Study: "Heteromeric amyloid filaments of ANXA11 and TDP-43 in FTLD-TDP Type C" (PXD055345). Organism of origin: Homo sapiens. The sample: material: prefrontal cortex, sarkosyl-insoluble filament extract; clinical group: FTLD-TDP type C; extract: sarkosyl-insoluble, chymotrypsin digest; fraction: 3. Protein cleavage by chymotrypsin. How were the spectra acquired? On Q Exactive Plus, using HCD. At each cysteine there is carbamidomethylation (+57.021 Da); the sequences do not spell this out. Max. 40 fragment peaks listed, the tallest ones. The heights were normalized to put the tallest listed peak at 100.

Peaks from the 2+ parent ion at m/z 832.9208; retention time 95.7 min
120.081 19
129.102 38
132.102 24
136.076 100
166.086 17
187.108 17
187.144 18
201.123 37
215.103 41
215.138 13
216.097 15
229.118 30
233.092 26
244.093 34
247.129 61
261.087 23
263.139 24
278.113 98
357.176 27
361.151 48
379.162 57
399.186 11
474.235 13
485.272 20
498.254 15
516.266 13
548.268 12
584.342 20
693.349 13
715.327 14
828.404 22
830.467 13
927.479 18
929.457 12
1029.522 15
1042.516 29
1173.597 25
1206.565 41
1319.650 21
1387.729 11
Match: YNTIDDLKDQIVDL
Match confidence: 99%
Mods: none; Chemical formula: C73H117N17O27; Precursor error: -2.1 ppm; Bonds covered: 8 of 13; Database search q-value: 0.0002; Residues whose order the peaks leave open: Y1-N2, D5-L7, K8-Q10
What each peak is: y1+ (132.10); Imm-Y (136.08); internal VD-CO (187.11); internal TI-CO (187.14); internal VD (215.10); internal TI (215.14); internal NT (216.10); y2-H2O+ (229.12); internal DQ (244.09); y2+ (247.13); b2-NH3+ (261.09); b2+ (278.11); internal DQI (357.18); b3-H2O+ (361.15); b3+ (379.16); b4-H2O+ (474.24); internal LKDQ (485.27); y7+ (830.47); y10+ (1173.60); b10+ (1206.57); b11+ (1319.65); y12+ (1387.73)